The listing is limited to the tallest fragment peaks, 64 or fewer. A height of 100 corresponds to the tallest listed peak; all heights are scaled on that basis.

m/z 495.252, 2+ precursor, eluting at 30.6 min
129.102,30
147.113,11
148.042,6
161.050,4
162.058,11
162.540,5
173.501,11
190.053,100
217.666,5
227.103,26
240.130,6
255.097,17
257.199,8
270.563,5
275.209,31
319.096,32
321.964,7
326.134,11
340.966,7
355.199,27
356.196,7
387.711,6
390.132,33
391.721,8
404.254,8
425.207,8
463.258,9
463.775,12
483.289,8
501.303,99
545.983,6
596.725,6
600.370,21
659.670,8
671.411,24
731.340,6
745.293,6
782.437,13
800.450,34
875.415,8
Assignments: 147.113 (y1 +K); 275.209 (y2 +K); 404.254 (y3 +E); 501.303 (y4 +P); 600.370 (y5 +V); 671.411 (y6 +A); 800.450 (y7 +E); 190.053 (b1 +[+42.0106]-M[+15.9949]); 319.096 (b2 +E); 390.132 (b3 +A); 129.102 (y1-18); 257.199 (y2-18); 483.289 (y4-18); 782.437 (y7-18); 391.721 (y7-18^2+); 255.097 (b2-64); 326.134 (b3-64); 162.058 (a1); 227.103 (internal PE); 355.199 (internal PEK)
Best candidate: [+42.0106]-M[+15.9949]EAVPEKK, very high, 99%
Chemical formula: C42H72N10O15S
Calculated mass: 988.4899 Da
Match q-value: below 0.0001
Organism: Mus musculus
Neutral mass: 988.489 Da
Stretches of unproven order: none

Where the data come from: Biological source: Mus musculus. Recorded for this sample: strain: CD-1 IGS. Peptides were produced with trypsin as the protease. Source instrument: Orbitrap Fusion.